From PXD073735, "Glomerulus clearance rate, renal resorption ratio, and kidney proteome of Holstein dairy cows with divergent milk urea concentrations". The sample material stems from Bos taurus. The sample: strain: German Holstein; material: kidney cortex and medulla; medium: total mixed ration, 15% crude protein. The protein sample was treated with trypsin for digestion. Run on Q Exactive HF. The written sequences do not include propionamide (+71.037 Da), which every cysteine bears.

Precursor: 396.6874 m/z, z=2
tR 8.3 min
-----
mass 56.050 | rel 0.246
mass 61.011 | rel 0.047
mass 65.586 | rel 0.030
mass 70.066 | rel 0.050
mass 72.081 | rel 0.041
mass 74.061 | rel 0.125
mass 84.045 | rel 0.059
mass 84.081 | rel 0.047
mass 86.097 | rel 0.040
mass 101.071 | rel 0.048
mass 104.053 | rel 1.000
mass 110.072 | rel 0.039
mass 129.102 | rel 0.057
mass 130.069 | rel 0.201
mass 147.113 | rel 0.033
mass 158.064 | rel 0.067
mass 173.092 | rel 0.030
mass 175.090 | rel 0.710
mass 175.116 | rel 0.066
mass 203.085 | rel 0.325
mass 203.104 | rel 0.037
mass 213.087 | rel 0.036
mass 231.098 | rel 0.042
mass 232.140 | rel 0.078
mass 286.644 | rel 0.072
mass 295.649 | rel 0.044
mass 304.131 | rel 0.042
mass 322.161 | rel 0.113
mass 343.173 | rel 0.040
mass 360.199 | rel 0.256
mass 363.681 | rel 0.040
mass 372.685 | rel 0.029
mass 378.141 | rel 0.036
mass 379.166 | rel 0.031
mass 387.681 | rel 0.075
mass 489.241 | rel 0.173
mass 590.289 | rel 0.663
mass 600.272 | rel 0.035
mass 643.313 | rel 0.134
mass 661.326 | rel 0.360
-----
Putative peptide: MATEQGR, probability 0.99
Chemical formula: C30H53N11O12S | Monoisotopic mass: 791.3596 Da | Precursor mass error: +0.8 ppm | Source protein: Leukotriene A-4 hydrolase (LTA4H, Q3SZH7) | Residues: 558-564 | Organism: Bos taurus | Neutral mass: 791.360 Da
Peak assignments:
-----
mass 56.050 | rel 0.246 | ann none
mass 61.011 | rel 0.047 | ann none
mass 65.586 | rel 0.030 | ann none
mass 70.066 | rel 0.050 | ann none
mass 72.081 | rel 0.041 | ann none
mass 74.061 | rel 0.125 | ann Imm-T
mass 84.045 | rel 0.059 | ann Imm-E-H2O
mass 84.081 | rel 0.047 | ann none
mass 86.097 | rel 0.040 | ann none
mass 101.071 | rel 0.048 | ann Imm-Q
mass 104.053 | rel 1.000 | ann Imm-M
mass 110.072 | rel 0.039 | ann none
mass 129.102 | rel 0.057 | ann none
mass 130.069 | rel 0.201 | ann none
mass 147.113 | rel 0.033 | ann none
mass 158.064 | rel 0.067 | ann none
mass 173.092 | rel 0.030 | ann internal AT
mass 175.090 | rel 0.710 | ann a2
mass 175.116 | rel 0.066 | ann none
mass 203.085 | rel 0.325 | ann b2
mass 203.104 | rel 0.037 | ann internal TE-CO
mass 213.087 | rel 0.036 | ann internal TE-H2O
mass 231.098 | rel 0.042 | ann internal TE
mass 232.140 | rel 0.078 | ann y2
mass 286.644 | rel 0.072 | ann y5-H2O++
mass 295.649 | rel 0.044 | ann y5++
mass 304.131 | rel 0.042 | ann b3
mass 322.161 | rel 0.113 | ann y6-H2O++
mass 343.173 | rel 0.040 | ann y3-NH3
mass 360.199 | rel 0.256 | ann y3
mass 363.681 | rel 0.040 | ann none
mass 372.685 | rel 0.029 | ann none
mass 378.141 | rel 0.036 | ann none
mass 379.166 | rel 0.031 | ann none
mass 387.681 | rel 0.075 | ann p-H2O++
mass 489.241 | rel 0.173 | ann y4
mass 590.289 | rel 0.663 | ann y5
mass 600.272 | rel 0.035 | ann none
mass 643.313 | rel 0.134 | ann y6-H2O
mass 661.326 | rel 0.360 | ann y6
-----